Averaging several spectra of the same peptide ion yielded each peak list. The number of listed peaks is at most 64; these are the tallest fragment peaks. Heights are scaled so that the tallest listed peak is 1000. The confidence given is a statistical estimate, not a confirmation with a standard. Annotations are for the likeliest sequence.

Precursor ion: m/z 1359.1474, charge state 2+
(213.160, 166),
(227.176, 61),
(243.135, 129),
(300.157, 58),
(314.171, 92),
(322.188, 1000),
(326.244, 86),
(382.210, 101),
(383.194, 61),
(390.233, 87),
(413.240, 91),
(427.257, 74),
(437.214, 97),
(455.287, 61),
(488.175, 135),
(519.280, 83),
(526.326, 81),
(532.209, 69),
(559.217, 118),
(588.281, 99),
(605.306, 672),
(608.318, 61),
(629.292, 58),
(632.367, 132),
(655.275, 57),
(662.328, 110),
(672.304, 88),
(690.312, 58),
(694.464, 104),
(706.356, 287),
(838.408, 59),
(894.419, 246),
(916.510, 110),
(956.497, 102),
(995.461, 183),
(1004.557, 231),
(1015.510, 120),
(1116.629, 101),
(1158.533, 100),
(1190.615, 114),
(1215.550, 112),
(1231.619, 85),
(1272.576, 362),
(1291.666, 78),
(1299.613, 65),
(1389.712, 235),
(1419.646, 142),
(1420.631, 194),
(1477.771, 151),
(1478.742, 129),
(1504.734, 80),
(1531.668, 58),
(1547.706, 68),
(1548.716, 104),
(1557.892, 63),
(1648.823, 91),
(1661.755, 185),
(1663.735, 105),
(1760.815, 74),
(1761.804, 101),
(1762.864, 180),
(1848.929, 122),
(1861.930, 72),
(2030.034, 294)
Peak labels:
  213.16 b2
  227.18 internal LI
  243.14 internal IE
  314.17 internal IEA
  322.19 y2
  326.24 b3
  427.26 internal LIEA
  437.21 y3
  455.29 b4
  526.33 b5
  588.28 y5-NH3
  605.31 y5
  706.36 y6
  894.42 y8
  995.46 y9
  1158.53 y10
  1215.55 y11
  1272.58 y12
  1419.65 y13
  1420.63 y13 M+1
  1547.71 y14
  1548.72 y14 M+1
  1661.76 y15
  1760.82 y16
  1761.80 y16 M+1
Best hit: VLIEATSNQ(+0.98)VNQFGGYTGMTPADFR (low); or VLIEATSN(+0.98)QVNQFGGYTGMTPADFR (very low); or VLIEATSNQVNQ(+0.98)FGGYTGMTPADFR (very low)
The peaks do not settle the modification site.
Taxon: Escherichia coli

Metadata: Sample source (organism): Escherichia coli. The spectra were recorded with HCD fragmentation.